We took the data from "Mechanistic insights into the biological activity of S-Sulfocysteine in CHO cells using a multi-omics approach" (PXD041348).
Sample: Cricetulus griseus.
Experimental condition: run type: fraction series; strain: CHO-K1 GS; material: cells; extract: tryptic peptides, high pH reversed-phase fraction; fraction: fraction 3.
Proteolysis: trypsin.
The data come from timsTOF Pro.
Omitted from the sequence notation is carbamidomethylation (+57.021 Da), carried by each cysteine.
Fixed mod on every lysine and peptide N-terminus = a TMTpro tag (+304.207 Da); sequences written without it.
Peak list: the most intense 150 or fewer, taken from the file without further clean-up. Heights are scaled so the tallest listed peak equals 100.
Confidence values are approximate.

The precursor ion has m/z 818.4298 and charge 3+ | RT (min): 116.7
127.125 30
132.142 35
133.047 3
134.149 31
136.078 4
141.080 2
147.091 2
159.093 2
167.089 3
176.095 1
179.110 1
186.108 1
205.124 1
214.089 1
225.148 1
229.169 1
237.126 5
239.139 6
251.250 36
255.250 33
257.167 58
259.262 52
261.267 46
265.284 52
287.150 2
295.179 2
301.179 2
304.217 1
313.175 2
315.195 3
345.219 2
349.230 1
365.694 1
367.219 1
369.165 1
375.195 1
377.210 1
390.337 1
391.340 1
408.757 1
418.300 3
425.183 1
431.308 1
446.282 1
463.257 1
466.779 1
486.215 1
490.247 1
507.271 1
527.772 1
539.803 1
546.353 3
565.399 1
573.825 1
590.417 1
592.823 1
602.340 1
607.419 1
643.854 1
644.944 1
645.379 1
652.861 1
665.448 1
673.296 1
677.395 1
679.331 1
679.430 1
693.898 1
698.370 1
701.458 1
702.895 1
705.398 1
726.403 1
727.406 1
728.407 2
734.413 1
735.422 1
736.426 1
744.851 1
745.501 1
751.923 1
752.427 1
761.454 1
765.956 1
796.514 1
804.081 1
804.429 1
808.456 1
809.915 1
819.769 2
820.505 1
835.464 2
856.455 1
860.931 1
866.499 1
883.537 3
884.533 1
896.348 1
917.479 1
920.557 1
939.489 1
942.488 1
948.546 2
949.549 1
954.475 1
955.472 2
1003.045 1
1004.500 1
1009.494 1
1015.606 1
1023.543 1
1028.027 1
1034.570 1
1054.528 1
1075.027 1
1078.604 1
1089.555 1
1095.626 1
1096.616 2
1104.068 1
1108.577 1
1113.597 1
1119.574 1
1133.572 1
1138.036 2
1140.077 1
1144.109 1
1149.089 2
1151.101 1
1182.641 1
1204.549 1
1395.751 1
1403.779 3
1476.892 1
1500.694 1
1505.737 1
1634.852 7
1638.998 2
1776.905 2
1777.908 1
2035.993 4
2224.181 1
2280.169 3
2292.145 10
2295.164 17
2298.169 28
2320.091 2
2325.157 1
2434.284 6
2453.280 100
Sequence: IQMGTLCYSPDFEKR [90%]
Modified residues: only the fixed ones
Chemical formula: C96[13C]14H175N23[15N]4O31S2
Theoretical neutral mass: 2452.2740 Da
Intensity explained: 34%
Bonds covered: 12 of 14
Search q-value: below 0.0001
Residues the ladder does not order: P10-D11, F12-E13
Peaks accounted for:
- 2453.280: precursor
- 132.142: reporter
- 134.149: reporter
- 127.125: reporter
- 136.078: immonium Y
- 2035.993: y14
- 418.300: b1
- 883.537: y4
- 546.353: b2
- 948.546: b6
- 1776.905: y12
- 835.464: b5
- 1182.641: y7
- 677.395: b3
- 1505.737: y9
- 304.217: y2++
- 734.413: b4
- 1140.077: b14++
- 1777.908: y12 isotope
- 1009.494: y14-H2O++
- 1078.604: y6-NH3
- 735.422: b4 isotope
- 809.915: y10++
- 949.549: b6 isotope
- 607.419: y2
- 884.533: y4 isotope
- 920.557: a6
- 736.426: b4 2nd isotope
- 1108.577: b7
- 1095.626: y6
- 866.499: y4-NH3
- 744.851: y9-NH3++
- 679.331: y14+++
- 954.475: y13++
- 539.803: y6-NH3++